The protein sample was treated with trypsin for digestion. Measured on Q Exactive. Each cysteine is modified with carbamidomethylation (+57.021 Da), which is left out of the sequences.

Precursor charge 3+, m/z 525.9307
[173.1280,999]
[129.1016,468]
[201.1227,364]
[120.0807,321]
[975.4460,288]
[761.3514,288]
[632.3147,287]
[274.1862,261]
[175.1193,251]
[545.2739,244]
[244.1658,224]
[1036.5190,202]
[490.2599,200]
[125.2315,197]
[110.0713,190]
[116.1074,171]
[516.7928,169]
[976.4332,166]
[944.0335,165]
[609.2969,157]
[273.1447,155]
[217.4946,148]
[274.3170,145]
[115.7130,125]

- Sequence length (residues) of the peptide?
  13 amino acid residues.

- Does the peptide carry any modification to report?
  Yes. Present: a diglycine remnant of ubiquitin on K5.

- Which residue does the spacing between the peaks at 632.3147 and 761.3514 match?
  The gap amounts to 129.0367; the matching residue is glutamate (E) at residue mass 129.0426.

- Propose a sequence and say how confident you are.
  1. SLASK(gg)DVESPSWR, 99%

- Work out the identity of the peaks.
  {"a2": 173.1280, "y1": 175.1193, "b2": 201.1227, "a3": 244.1658, "y4^2": 273.1447, "y4": 545.2739, "y9^2": 609.2969, "y5": 632.3147, "y6": 761.3514, "y8": 975.4460}